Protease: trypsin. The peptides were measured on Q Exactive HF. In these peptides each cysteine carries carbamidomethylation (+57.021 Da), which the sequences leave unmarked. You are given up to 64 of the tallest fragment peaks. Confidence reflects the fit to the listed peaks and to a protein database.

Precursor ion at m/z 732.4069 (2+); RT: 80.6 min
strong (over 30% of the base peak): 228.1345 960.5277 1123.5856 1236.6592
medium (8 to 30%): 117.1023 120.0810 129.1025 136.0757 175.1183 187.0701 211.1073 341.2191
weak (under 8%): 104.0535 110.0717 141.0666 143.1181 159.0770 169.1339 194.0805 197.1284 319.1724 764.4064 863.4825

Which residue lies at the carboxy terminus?
Arginine (R).

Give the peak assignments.
imm(F) 120.0810, imm(Y) 136.0757, int. PV-CO 169.1339, y1 175.1183, int. PV 197.1284, b2-NH3 211.1073, b2 228.1345, y3 319.1724, b3 341.2191, y7 764.4064, y8 863.4825, y9 960.5277, y10 1123.5856

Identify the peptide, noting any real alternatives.
VQIYPVNFALSGR - 99%